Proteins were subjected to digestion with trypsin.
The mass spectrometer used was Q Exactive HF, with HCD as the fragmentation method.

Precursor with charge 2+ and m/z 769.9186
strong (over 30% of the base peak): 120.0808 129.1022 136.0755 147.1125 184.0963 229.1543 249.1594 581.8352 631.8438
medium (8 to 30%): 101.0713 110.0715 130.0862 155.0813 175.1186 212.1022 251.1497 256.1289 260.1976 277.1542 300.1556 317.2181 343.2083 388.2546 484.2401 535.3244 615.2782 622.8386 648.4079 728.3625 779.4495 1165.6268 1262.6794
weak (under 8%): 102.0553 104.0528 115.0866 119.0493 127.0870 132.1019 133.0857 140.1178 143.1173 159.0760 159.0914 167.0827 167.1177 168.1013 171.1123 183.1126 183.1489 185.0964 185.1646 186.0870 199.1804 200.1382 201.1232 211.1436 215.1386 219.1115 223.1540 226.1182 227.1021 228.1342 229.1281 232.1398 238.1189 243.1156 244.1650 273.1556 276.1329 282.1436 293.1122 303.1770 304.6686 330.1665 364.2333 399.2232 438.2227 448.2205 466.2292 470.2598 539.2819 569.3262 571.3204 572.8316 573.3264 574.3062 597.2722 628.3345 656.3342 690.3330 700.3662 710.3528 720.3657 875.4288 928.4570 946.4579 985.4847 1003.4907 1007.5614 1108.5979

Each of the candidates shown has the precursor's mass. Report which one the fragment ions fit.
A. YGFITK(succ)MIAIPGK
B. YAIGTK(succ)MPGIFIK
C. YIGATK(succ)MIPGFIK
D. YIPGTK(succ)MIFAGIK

YIPGTK(succ)MIFAGIK, choice D. b and y ions with a match: 1 for A, 2 for B, 5 for C and 13 for D.

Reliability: almost certain
Peak identities: 104.0528 -> immonium M, 120.0808 -> immonium F, 127.0870 -> int(PG-28), 129.1022 -> y1-18, 130.0862 -> y1-17, 136.0755 -> immonium Y, 143.1173 -> int(GI-28), 147.1125 -> y1, 155.0813 -> int(PG), 159.0760 -> int(GT), 171.1123 -> int(GI), 183.1489 -> int(IP-28), 211.1436 -> int(IP), 219.1115 -> int(FA), 238.1189 -> int(PGT-18), 249.1594 -> a2, 256.1289 -> int(PGT), 260.1976 -> y2, 276.1329 -> int(FAG), 277.1542 -> b2, 317.2181 -> y3, 330.1665 -> int(TK(succ)), 388.2546 -> y4, 484.2401 -> int(PGTK(succ)), 535.3244 -> y5, 574.3062 -> y10-18^2+, 615.2782 -> int(PGTK(succ)M), 622.8386 -> y11-18^2+, 631.8438 -> y11^2+, 648.4079 -> y6, 728.3625 -> int(PGTK(succ)MI), 779.4495 -> y7, 1007.5614 -> y8, 1108.5979 -> y9, 1165.6268 -> y10, 1262.6794 -> y11